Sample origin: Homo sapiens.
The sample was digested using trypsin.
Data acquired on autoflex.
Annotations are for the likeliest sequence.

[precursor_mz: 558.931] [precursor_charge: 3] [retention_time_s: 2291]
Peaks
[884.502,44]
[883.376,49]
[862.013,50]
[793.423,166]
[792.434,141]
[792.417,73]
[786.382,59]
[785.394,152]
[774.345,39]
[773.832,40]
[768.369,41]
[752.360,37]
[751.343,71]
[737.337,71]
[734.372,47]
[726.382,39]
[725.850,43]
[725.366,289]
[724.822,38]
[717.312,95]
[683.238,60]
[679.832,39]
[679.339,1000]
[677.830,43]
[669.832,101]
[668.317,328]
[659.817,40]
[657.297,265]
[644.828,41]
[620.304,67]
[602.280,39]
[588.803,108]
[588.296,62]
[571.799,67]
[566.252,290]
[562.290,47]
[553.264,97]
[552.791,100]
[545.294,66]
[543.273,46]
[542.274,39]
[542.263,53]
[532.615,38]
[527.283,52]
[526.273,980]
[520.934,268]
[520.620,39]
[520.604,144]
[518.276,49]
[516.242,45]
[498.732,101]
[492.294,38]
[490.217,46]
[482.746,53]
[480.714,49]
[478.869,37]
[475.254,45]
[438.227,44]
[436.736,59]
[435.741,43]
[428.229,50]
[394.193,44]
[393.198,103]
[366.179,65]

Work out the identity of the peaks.
566.252 y(4), 679.339 y(5) +L, 792.417 y(6) +I, 518.276 y(8)++ +DK, 717.312 y(11)++ +C(+57.02)AS(+79.97), 883.376 b(7), 498.732 b(8)++ +I, 552.791 y(9)-H3PO4++, 588.296 y(10)-H3PO4++, 668.317 y(11)-H3PO4++, 542.274 b(5)-H3PO4, 657.297 b(6)-H3PO4, 785.394 b(7)-H3PO4, 393.198 b(7)-H3PO4++, 490.217 b(8)-NH3++, 526.273 parent-H3PO4+++, 553.264 parent-NH3+++

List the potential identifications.
KLC(+57.02)AS(+79.97)DKILEFDR
Match confidence: very high

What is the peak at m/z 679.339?
That's y(5) at m/z 679.339, in other words the last 5 residues (LEFDR), charge 1+.